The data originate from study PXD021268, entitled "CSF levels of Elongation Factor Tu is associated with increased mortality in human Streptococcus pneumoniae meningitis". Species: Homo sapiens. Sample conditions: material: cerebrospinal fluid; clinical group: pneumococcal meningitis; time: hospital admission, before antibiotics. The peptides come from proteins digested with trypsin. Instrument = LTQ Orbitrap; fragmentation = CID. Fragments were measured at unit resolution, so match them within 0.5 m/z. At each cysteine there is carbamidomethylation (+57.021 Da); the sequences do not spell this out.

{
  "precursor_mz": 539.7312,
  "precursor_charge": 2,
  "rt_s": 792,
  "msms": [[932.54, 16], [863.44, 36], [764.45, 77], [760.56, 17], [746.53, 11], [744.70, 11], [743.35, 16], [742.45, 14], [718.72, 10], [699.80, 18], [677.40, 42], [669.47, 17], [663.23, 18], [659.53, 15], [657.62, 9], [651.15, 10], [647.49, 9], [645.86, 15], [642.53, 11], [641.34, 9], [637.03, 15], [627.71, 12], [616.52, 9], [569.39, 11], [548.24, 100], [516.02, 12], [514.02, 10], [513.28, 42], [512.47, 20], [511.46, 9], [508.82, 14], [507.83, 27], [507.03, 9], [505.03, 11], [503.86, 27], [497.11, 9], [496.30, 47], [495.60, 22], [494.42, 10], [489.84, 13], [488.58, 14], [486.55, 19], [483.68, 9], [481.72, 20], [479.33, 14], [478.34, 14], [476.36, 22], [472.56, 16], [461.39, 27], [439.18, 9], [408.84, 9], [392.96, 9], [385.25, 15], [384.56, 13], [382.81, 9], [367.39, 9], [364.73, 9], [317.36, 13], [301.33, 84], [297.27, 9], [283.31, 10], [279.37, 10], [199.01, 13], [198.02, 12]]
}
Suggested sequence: QSVSESCPGK
ID confidence: near certain
Mods: only the fixed ones
Monoisotopic mass: 1077.4761 Da
Mass error: -26.1 ppm
Share of listed intensity explained: 38%
Cleavages seen: 6 of 9
Protein: Histidine-rich glycoprotein (HRG, P04196)
Taxon: Homo sapiens
Residues whose order the peaks leave open: Q1-S2, P8-K10
Marked peaks: [(283.31, "y3-H2O"), (297.27, "b3-H2O"), (301.33, "y3"), (385.25, "b4-NH3"), (461.39, "y4"), (513.28, "b5-H2O"), (548.24, "y5"), (677.40, "y6"), (764.45, "y7"), (863.44, "y8"), (932.54, "b9 or y9-H2O")]